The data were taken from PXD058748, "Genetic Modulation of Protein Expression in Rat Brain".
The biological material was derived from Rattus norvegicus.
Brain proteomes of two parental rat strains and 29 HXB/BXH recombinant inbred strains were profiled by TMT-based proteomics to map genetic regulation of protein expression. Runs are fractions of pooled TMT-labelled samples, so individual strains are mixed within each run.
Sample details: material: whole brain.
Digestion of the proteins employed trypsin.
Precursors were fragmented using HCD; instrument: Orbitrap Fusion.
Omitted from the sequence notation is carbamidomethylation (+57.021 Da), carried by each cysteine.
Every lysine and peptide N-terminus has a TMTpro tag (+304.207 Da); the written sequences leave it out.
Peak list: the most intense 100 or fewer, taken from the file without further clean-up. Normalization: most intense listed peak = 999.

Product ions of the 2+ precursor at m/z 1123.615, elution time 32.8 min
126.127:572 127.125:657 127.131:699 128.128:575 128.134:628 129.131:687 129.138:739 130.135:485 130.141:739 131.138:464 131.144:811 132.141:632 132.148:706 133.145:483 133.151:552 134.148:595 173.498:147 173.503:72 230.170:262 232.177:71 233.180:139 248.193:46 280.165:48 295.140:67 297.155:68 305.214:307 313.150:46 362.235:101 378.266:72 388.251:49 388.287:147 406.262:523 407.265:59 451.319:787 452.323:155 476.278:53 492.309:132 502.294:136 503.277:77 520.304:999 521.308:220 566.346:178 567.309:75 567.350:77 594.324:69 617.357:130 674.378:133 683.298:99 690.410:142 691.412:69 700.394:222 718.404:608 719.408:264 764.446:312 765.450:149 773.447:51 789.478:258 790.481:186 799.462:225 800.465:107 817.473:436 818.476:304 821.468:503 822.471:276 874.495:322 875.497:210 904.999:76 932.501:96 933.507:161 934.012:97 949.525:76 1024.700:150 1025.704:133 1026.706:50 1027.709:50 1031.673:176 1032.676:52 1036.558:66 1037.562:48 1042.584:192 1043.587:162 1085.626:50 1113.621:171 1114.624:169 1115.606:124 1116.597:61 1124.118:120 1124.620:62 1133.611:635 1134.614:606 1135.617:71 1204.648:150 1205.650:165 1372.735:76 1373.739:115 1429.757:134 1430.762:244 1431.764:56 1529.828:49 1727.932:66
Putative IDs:
* TNPTVGPAAPSQGPTDK, probability 99%
Modified residues: only the fixed ones
Calculated mass: 2245.2200 Da
Matched intensity: 88%
Source protein: SLIT-ROBO Rho GTPase-activating protein 1 (Srgap1, F1M287)
Location: 1065-1081
Observed mass: 2245.215 Da
Order taken from the database: P7-A8, P14-T15
Peak labels: 451.32 (y1); 566.35 (y2); 764.45 (y4); 821.47 (y5); 949.53 (y6); 1036.56 (y7); 1133.61 (y8); 567.31 (y8++); 1204.65 (y9); 1372.74 (y11); 1429.76 (y12); 406.26 (b1); 520.30 (b2); 617.36 (b3); 718.40 (b4); 817.47 (b5); 874.50 (b6); 1042.58 (b8); 1113.62 (b9); 932.50 (y6-NH3); 1115.61 (y8-H2O); 502.29 (b2-H2O); 503.28 (b2-NH3); 700.39 (b4-H2O); 799.46 (b5-H2O); 378.27 (a1); 492.31 (a2); 690.41 (a4); 789.48 (a5); 1085.63 (a9); 295.14 (internal NPT-H2O); 297.16 (internal GPAA); 313.15 (internal NPT); 305.21 (cleaved tag); 126.13 (reporter); 127.13 (reporter); 127.13 (reporter); 128.13 (reporter); 128.13 (reporter); 129.13 (reporter); 129.14 (reporter); 130.14 (reporter); 130.14 (reporter); 131.14 (reporter); 131.14 (reporter); 132.14 (reporter); 132.15 (reporter); 133.15 (reporter); 133.15 (reporter); 134.15 (reporter); 407.27 (b1 M+1); 452.32 (y1 M+1); 521.31 (b2 M+1); 567.35 (y2 M+1); 691.41 (a4 M+1); 719.41 (b4 M+1); 765.45 (y4 M+1); 790.48 (a5 M+1); 800.47 (b5-H2O M+1); 818.48 (b5 M+1); 822.47 (y5 M+1); 875.50 (b6 M+1); 1037.56 (y7 M+1); 1043.59 (b8 M+1); 1114.62 (b9 M+1); 1134.61 (y8 M+1); 1135.62 (y8 M+2); 1205.65 (y9 M+1); 1373.74 (y11 M+1)